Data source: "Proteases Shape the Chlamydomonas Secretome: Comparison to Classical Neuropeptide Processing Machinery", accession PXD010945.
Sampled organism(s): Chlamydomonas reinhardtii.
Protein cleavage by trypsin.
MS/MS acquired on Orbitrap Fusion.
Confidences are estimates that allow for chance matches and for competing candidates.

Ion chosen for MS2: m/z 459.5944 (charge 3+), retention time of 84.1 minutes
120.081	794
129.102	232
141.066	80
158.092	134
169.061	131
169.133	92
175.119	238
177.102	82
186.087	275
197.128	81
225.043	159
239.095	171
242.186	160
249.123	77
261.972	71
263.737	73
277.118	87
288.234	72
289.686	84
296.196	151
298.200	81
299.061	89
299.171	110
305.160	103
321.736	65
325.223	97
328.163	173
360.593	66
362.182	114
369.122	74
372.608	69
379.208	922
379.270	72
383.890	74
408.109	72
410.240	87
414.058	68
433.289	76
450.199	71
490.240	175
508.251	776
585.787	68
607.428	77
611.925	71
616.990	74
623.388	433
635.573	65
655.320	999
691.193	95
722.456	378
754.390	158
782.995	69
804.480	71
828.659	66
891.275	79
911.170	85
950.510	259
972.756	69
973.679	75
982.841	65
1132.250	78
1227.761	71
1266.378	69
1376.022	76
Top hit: ANLKPVVFEGFR
Posterior probability: 99%
Formula: C65H101N17O16; Matched intensity: 68%; Cleavages seen: 8 of 11; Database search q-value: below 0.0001; Protein match: Thioredoxin reductase (CHLRE_01g054150v5, A0A2K3E888); Residues: 85-96; Observed mass: 1375.761 Da
What each peak is: 175.119 -> y_1 | 379.208 -> y_3 | 508.251 -> y_4 | 655.320 -> y_5 | 328.163 -> y_5++ | 754.390 -> y_6 | 950.510 -> y_8 | 186.087 -> b_2 | 299.171 -> b_3 | 623.388 -> b_6 | 722.456 -> b_7 | 305.160 -> y_2-NH3 | 362.182 -> y_3-NH3 | 490.240 -> y_4-H2O | 169.061 -> b_2-NH3 | 410.240 -> b_4-NH3 | 158.092 -> a_2 | 169.133 -> internal PV-CO | 197.128 -> internal PV | 242.186 -> internal LK | 249.123 -> internal FE-CO | 277.118 -> internal FE | 296.196 -> internal PVV | 325.223 -> internal KPV | 120.081 -> immonium F